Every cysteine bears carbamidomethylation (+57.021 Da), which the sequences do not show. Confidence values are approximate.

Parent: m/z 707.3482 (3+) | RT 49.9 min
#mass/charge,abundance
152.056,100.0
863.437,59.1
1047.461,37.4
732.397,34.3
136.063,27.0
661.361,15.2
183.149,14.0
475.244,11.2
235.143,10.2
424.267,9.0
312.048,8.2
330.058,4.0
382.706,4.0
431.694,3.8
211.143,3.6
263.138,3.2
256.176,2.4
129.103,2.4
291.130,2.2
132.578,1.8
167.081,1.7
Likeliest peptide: VRVS(+79.97)PQDANPLMANGTLTR, 90%
PTMs: phosphorylation on S4
Precursor error: -0.8 ppm
Matched intensity: 55%
Bond coverage: 6 of 18
Precursor neutral mass: 2119.023 Da
Stretches of unproven order: V1-R2, V3-D7, A8-N9, P10-L11, N14-R19
Peak annotations:
  863.437 y_8
  1047.461 b_9
  732.397 y_7
  661.361 y_6
  183.149 int(PL-CO)
  475.244 b_9-H3PO4(2+)
  424.267 b_4-H3PO4
  382.706 b_7-H3PO4(2+)
  431.694 b_7(2+)
  211.143 int(PL)
  256.176 b_2

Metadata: Species of origin: Homo sapiens. Experimental condition: material: cancer cell line. Proteins were proteolysed with trypsin. Instrument = Q Exactive Plus.